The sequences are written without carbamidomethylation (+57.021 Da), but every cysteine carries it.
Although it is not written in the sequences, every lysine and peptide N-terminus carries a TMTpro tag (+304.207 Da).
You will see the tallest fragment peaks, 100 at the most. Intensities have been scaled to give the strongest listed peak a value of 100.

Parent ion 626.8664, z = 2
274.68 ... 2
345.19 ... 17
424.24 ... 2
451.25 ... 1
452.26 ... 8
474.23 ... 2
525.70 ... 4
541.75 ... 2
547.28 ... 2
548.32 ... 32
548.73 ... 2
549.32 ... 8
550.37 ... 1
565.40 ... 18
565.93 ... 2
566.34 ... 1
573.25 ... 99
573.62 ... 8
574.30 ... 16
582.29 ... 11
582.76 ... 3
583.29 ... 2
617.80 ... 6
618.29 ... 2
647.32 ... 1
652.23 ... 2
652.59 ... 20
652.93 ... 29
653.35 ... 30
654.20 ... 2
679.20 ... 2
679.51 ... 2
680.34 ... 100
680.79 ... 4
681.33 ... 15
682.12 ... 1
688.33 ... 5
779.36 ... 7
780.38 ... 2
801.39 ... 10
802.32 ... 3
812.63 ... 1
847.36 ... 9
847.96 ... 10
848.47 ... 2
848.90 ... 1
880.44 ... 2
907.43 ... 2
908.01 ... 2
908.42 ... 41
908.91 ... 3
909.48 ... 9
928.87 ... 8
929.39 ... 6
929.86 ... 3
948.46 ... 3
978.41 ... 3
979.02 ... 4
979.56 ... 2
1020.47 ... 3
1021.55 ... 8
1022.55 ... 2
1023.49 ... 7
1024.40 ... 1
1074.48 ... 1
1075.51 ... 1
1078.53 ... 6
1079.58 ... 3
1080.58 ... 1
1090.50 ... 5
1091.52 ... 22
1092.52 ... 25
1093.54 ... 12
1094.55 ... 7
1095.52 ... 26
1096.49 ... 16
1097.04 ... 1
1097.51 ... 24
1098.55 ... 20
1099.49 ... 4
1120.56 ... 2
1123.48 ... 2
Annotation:
680.34 → b3+
573.25 → y5+
908.42 → b5+
565.40 → b2+
345.19 → y3+
801.39 → y7+
1021.55 → b6+
452.26 → b1+
779.36 → b4+
1078.53 → b7+
617.80 → p-H2O++
688.33 → y6+
1079.58 → b7+ isotope
802.32 → y7+ isotope
880.44 → a5+
780.38 → b4+ isotope
1022.55 → b6+ isotope
Plausible peptides:
1. FLDVELGR, probability 0.99
Formula: C51[13C]7H94N12[15N]2O16 | Monoisotopic mass: 1251.7148 Da | Neutral mass: 1251.718 Da | Termini: one end was not made by the enzyme | Order not shown by the fragments: none

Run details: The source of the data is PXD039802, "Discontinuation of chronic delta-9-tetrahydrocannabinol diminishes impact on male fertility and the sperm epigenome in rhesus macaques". The sample under study is from Macaca mulatta. Digestion was done with trypsin. Instrument: Orbitrap Fusion. Expect fragment mass errors of up to 0.5 m/z.